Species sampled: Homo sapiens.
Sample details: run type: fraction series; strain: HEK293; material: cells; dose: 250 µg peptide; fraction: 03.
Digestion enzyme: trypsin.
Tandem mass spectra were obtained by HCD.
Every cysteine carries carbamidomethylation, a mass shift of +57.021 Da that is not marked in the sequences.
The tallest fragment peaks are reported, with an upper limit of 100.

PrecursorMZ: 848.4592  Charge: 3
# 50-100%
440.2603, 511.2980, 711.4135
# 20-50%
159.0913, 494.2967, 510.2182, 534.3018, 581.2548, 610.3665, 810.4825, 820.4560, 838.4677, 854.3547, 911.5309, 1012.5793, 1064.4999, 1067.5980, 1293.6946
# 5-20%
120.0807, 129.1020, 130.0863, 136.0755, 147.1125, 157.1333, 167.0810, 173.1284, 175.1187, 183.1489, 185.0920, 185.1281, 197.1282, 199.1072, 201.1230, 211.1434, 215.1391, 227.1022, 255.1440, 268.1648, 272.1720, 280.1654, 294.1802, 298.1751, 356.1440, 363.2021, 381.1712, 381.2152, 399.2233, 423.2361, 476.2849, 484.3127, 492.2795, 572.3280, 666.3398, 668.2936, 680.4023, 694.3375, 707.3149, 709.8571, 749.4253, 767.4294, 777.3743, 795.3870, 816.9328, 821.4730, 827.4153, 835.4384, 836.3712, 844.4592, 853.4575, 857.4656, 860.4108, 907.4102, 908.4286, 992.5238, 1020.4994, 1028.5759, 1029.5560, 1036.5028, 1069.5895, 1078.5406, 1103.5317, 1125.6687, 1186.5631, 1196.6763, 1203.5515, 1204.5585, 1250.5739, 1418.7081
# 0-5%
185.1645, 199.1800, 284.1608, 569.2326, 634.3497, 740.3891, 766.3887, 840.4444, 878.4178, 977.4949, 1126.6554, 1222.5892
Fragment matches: 157.1333 = internal-AL-CO, 167.0810 = b2-H2O, 173.1284 = internal-SL-CO, 175.1187 = y1, 183.1489 = internal-LP-CO, 185.0920 = b2, 185.1281 = internal-AL, 197.1282 = internal-LT-H2O, 199.1072 = internal-PE-CO, 201.1230 = internal-SL, 211.1434 = internal-LP, 215.1391 = internal-LT, 227.1022 = internal-PE, 255.1440 = y2-NH3, 268.1648 = internal-VAP, 272.1720 = y2, 280.1654 = b3-H2O, 298.1751 = b3, 356.1440 = internal-PEE, 381.2152 = b4-H2O, 399.2233 = b4, 423.2361 = y4-NH3, 440.2603 = y4, 494.2967 = b5-H2O, 510.2182 = internal-PGPEE, 511.2980 = y5, 581.2548 = internal-PGPEEA, 610.3665 = y6, 680.4023 = b7, 711.4135 = y7, 749.4253 = b8-H2O, 767.4294 = b8, 810.4825 = y8, 820.4560 = b9-H2O, 838.4677 = b9, 844.4592 = y17-H2O²⁺, 853.4575 = y17²⁺, 911.5309 = y9, 1012.5793 = y10, 1125.6687 = y11, 1418.7081 = b15
Hits: {"PSLTLPASAPGPEEALTTVTVAPAPR": 0.99}
Calculated mass: 2542.3643 Da | Precursor error: -3.3 ppm | Bond coverage: 16 of 25 | Protein match: Protein PRRC2A (PRRC2A, P48634) | Observed mass: 2542.356 Da | Order taken from the database: P1-S2, L5-A7, P10-A15, P23-A24